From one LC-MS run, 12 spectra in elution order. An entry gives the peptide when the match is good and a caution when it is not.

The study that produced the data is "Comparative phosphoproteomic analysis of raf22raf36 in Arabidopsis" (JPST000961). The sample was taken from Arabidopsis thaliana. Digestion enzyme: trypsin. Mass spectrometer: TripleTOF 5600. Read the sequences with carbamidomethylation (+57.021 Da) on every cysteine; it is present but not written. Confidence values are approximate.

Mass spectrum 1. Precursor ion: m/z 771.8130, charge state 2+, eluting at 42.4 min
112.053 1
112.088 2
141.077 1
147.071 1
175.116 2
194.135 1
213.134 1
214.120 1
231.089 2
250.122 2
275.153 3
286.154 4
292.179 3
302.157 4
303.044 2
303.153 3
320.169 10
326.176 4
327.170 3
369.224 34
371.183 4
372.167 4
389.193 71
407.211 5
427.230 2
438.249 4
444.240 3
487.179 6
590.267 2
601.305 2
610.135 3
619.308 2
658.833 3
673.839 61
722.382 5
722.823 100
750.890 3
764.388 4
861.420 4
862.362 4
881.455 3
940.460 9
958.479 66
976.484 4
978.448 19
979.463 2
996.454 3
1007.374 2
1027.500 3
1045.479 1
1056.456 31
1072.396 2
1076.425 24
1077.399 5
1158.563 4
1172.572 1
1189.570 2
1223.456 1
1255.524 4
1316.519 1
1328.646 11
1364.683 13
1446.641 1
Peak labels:
y1	175.116
y3	369.224
y6	862.362
y8	1056.456
y9	1223.456
b2	320.169
b3	487.179
y4-H3PO4	438.249
y5-H3PO4	601.305
y7-H3PO4	861.420
y8-H3PO4	958.479
b2-H2O	302.157
b3-H3PO4	389.193
b8-H3PO4	1076.425
a2	292.179
precursor-H3PO4++	722.823
imm(R-NH3)	112.088
Interpretation: RYS(ph)PPYYS(ph)PPR
Assignment confidence: 99%
Calculated mass: 1541.6105 Da
Residues the ladder does not order: R1-Y2, Y6-S8

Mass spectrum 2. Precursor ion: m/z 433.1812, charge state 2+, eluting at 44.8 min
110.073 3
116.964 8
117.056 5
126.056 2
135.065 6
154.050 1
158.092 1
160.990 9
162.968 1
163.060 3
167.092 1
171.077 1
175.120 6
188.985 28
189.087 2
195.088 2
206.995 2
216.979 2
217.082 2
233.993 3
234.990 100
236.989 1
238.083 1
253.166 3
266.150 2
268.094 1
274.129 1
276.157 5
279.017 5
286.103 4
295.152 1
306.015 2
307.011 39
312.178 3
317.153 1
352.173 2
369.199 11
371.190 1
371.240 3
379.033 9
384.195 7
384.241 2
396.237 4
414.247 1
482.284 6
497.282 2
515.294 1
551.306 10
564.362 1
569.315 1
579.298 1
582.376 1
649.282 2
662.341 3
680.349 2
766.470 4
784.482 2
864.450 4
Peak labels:
y1	175.120
y2	312.178
y3	369.199
y4	482.284
y5	649.282
b2	217.082
y1-NH3	158.092
y2-NH3	295.152
y3-NH3	352.173
y5-H3PO4	551.306
y5-H3PO4++	276.157
y6-H3PO4	680.349
b3-H3PO4	286.103
a2	189.087
precursor-H3PO4++	384.195
imm(H)	110.073
Interpretation: SES(ph)LGHR
Assignment confidence: 99%
Calculated mass: 864.3491 Da
Residues the ladder does not order: S1-E2

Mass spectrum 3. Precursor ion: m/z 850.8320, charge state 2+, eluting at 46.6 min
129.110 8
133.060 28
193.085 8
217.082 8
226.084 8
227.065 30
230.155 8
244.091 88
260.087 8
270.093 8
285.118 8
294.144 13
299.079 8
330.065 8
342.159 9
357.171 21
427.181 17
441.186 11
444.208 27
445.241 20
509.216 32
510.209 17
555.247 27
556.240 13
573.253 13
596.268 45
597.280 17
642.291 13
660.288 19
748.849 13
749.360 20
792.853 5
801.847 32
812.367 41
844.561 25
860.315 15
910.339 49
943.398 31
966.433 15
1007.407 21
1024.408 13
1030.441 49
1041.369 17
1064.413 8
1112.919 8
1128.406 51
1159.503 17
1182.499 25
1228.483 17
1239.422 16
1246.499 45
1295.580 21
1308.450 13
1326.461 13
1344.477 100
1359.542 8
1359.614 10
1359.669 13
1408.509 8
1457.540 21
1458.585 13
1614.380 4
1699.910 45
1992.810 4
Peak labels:
y2	294.144
y5	596.268
y7	910.339
y8	1041.369
y9	1128.406
y11	1344.477
y12	1457.540
b2	244.091
b3	357.171
b4	444.208
b5	573.253
b6	660.288
y4-CH4SO	445.241
y7-H3PO4	812.367
y8-H3PO4	943.398
y9-H3PO4	1030.441
y9-CH4SO	1064.413
y10-H2O	1239.422
y11-H3PO4	1246.499
y11-H2O	1326.461
y12-H3PO4	1359.614
b2-H2O	226.084
b2-NH3	227.065
b4-NH3	427.181
b5-H2O	555.247
b9-H3PO4	1007.407
precursor-H3PO4++	801.847
internal SE	217.082
Interpretation: DQLSESMS(ph)FSSQM(ox)K
Assignment confidence: 70%
Next best: DQLSESMSFSS(ph)QM(ox)K, 15%; DQLSESMSFS(ph)SQM(ox)K, 15%

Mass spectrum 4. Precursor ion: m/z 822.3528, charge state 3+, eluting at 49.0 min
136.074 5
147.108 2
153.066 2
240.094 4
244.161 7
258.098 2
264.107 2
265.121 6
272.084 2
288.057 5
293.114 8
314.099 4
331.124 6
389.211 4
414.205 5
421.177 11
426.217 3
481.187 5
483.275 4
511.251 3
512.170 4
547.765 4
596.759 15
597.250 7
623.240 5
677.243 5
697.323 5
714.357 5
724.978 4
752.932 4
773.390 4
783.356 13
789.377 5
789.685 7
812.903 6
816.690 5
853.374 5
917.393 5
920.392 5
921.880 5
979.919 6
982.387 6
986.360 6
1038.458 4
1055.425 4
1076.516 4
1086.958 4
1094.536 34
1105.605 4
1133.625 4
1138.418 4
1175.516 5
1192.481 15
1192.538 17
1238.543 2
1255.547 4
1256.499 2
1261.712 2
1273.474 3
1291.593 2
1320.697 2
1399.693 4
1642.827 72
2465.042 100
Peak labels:
y3	426.217
y8	982.387
y10++	596.759
y11	1291.593
y19++	1086.958
y19+++	724.978
b2	293.114
b3	421.177
b5	623.240
b8	986.360
y7-H3PO4	783.356
y10-H3PO4	1094.536
y10-H3PO4++	547.765
b11-NH3	1256.499
a2	265.121
precursor-H3PO4+++	789.685
precursor	2465.042
internal QSD	331.124
imm(Y)	136.074
Interpretation: YEQSDSEFSTVPLTSSNS(ph)NHR
Assignment confidence: 40%
Next best: YEQSDSEFSTVPLTSS(ph)NSNHR, 35%; YEQSDSEFSTVPLTS(ph)SNSNHR, 15%

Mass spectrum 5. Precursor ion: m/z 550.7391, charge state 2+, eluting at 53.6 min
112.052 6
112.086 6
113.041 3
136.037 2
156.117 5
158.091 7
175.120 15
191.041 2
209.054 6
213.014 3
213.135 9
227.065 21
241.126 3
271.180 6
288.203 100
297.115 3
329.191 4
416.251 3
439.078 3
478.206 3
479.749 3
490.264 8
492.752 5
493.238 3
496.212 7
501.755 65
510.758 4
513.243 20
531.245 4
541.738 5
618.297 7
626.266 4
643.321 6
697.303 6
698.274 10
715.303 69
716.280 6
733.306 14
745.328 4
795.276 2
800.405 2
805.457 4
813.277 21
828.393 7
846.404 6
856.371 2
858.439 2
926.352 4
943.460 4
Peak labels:
y1	175.120
y2	288.203
y4	490.264
b3	329.191
b7	813.277
b8	926.352
y1-NH3	158.091
y2-NH3	271.180
y8-H3PO4	846.404
b2-NH3	241.126
b5-H3PO4	513.243
b7-H3PO4	715.303
b7-H2O	795.276
b8-H3PO4	828.393
precursor-H3PO4++	501.755
precursor-H2O++	541.738
imm(R-NH3)	112.086
Interpretation: RTAS(ph)DSDLR
Assignment confidence: 90%
Calculated mass: 1099.4659 Da
Residues the ladder does not order: R1-A3, S4-D5, S6-D7

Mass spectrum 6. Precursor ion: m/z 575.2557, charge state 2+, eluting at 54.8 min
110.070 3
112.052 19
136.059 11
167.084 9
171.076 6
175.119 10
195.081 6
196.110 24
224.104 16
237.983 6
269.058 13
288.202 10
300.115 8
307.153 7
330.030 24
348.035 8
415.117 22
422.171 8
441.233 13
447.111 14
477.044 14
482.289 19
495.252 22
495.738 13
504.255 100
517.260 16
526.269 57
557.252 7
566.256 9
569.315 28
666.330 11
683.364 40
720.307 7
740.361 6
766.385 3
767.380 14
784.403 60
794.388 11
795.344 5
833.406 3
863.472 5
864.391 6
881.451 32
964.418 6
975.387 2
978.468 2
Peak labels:
y1	175.119
y2	288.202
y4	482.289
y5	569.315
y6	683.364
y7	784.403
y8	881.451
y8++	441.233
b2	269.058
b9	975.387
y6-NH3	666.330
y7-H2O	766.385
y7-NH3	767.380
b2-H3PO4	171.076
precursor-H3PO4++	526.269
precursor-H2O++	566.256
imm(H)	110.070
Interpretation: TS(ph)PTNSGHLR
Assignment confidence: 75%
Next best: T(ph)SPTNSGHLR, 25%

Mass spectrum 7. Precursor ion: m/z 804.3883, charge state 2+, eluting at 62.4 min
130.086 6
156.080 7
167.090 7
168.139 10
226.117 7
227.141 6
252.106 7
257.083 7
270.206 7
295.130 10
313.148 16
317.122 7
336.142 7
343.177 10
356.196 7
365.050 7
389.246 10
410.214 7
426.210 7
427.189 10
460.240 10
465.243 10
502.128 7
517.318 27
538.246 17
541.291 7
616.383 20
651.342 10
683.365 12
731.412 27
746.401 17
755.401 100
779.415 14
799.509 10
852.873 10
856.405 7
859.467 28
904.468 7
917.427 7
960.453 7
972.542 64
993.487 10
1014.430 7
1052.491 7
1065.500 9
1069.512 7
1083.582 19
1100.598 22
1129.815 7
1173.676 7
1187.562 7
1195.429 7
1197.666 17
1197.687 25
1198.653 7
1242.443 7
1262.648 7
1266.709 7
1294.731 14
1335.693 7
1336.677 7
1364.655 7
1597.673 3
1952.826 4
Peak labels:
y3	389.246
y4	517.318
y5	616.383
y6	731.412
y7	859.467
y8	972.542
y9	1100.598
y10	1197.666
y11	1364.655
y9-NH3	1083.582
y12-H3PO4++	683.365
b3-H2O	226.117
b4-H3PO4	313.148
b7-H3PO4	651.342
b8-H3PO4	779.415
b10-H3PO4	993.487
b13-H3PO4	1335.693
precursor-H3PO4++	755.401
Interpretation: GSVS(ph)PQLQDVQTLR
Assignment confidence: 95%
Calculated mass: 1606.7716 Da
Residues the ladder does not order: G1-V3, T12-R14

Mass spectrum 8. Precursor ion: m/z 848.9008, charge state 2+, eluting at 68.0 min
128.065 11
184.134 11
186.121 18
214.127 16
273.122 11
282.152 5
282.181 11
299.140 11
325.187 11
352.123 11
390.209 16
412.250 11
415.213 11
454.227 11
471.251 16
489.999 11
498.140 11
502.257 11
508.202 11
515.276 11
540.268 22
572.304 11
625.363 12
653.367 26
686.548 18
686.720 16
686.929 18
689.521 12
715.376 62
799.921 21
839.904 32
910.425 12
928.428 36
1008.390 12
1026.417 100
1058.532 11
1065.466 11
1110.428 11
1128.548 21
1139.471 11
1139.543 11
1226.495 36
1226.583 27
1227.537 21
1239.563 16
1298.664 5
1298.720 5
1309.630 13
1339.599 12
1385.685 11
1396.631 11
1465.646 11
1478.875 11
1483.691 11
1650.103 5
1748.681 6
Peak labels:
y3	390.209
y6	715.376
y9	1026.417
y12	1339.599
y13	1396.631
y14	1483.691
b5	471.251
y9-H3PO4	928.428
y9-H2O	1008.390
y11-H3PO4	1128.548
y13-H3PO4	1298.664
y14-H3PO4	1385.685
y14-H2O	1465.646
b5-NH3	454.227
b6-H2O	540.268
b7-H2O	653.367
a2	186.121
precursor-H3PO4++	799.921
precursor-H2O++	839.904
Interpretation: NVSGLSIGSS(ph)PLDSQR
Assignment confidence: 80%
Next best: NVSGLSIGS(ph)SPLDSQR, 10%

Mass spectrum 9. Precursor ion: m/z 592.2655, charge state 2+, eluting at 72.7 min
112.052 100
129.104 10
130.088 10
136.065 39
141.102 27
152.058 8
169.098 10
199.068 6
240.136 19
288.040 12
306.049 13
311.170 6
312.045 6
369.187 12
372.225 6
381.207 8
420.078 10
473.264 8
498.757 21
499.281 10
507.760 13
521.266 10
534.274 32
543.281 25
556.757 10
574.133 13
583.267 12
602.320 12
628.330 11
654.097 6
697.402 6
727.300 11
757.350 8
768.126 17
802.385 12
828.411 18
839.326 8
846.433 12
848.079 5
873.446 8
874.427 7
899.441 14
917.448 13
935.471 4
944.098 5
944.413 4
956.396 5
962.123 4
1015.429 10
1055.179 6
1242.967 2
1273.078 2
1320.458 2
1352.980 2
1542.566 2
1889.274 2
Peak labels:
y8	944.413
y9	1015.429
y10++	556.757
b2	169.098
b3	240.136
b4	311.170
y1-H2O	129.104
y1-NH3	130.088
y6-NH3	727.300
y8-H3PO4	846.433
y9-H3PO4	917.448
y10-H3PO4++	507.760
a2	141.102
precursor-H3PO4++	543.281
precursor-H2O++	583.267
Interpretation: APAAEET(ph)TSVK
Assignment confidence: 40%
Next best: APAAEETT(ph)SVK, 25%; APAAEETTS(ph)VK, 20%

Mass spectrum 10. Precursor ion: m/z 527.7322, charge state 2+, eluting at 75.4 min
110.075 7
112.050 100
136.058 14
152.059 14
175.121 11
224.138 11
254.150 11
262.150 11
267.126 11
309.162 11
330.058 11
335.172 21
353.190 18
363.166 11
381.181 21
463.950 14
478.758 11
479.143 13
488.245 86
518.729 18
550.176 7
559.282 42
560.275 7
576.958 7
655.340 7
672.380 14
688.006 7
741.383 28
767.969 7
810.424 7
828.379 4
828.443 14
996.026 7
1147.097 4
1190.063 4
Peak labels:
y1	175.121
y2	262.150
y4	488.245
y5	559.282
y6-NH3	655.340
y7-H3PO4	741.383
precursor-H2O++	518.729
Interpretation: QSS(ph)LAPESR
Assignment confidence: 85%
Next best: QS(ph)SLAPESR, 15%
Calculated mass: 1053.4492 Da
Residues the ladder does not order: Q1-L4, P6-E7

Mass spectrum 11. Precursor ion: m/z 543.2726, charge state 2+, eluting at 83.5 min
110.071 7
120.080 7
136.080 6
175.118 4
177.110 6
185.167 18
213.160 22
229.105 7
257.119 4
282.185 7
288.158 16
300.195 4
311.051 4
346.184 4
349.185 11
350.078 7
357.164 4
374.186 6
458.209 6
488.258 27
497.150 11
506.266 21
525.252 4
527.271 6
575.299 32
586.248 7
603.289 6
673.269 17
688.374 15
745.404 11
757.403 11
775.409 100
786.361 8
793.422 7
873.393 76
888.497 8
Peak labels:
y1	175.118
y4	506.266
y5	673.269
y6	786.361
y7	873.393
b2	213.160
b3	300.195
y4-H2O	488.258
y5-H3PO4	575.299
y6-H3PO4	688.374
y7-H3PO4	775.409
y8-H3PO4	888.497
b3-H2O	282.185
a2	185.167
imm(F)	120.080
Interpretation: VLSLS(ph)PSFR
Assignment confidence: 65%
Next best: VLSLSPS(ph)FR, 35%

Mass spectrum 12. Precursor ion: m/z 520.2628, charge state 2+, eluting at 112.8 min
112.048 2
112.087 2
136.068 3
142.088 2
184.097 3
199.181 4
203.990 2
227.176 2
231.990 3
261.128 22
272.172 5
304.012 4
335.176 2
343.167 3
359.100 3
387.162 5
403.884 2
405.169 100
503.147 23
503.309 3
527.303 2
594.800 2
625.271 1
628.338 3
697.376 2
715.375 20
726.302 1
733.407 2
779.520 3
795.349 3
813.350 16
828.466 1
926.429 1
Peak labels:
y2	272.172
y5	625.271
y7	813.350
y8	926.429
b2	227.176
y6-H3PO4	628.338
y7-H3PO4	715.375
a2	199.181
imm(R-NH3)	112.087
Interpretation: IISTSVS(ph)PR
Assignment confidence: 70%
Next best: IISTS(ph)VSPR, 30%